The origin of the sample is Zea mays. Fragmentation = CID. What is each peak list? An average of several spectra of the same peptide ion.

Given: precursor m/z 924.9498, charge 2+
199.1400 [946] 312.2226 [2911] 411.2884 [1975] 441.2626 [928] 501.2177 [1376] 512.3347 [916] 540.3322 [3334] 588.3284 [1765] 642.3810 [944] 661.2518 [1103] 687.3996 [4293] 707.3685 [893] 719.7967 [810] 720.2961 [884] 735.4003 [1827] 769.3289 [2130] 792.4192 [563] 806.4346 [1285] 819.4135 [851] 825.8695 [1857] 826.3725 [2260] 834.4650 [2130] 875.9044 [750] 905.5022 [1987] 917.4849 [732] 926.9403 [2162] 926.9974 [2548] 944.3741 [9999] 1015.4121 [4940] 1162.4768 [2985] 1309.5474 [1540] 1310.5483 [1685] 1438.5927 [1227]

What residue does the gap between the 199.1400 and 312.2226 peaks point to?
The residue mass of leucine or isoleucine (L/I) is 113.0841, which matches the gap of 113.0826.

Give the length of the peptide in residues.
The peptide is 15 residues long.

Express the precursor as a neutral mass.
It comes to 1847.885 Da, via (m/z − 1.00728) × 2.

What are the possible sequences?
1. VVLVEFFAPWC(+57.02)GHC(+57.02)K 0.99

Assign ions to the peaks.
y7 944.3741, y8 1015.4121, b6 687.3996, b5 540.3322, y9 1162.4768, b3 312.2226, y13^2 M+1 826.3725, y12^2 769.3289, b7 834.4650, b8 905.5022, b4 411.2884, y13^2 825.8695, y10 M+1 1310.5483, y10 1309.5474, y4 501.2177, y11 1438.5927, y5 661.2518, b2 199.1400, int. VLVE 441.2626, a5 512.3347, y11^2 M+1 720.2961, y11^2 719.7967

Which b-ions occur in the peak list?
b2, b3, b4, b5, b6, b7 and b8.

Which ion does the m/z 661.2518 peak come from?
m/z 661.2518, ion y5, the last 5 residues (CGHCK), charge 1+.

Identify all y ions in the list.
y4, y5, y7, y8, y9, y10, y11, y12 and y13.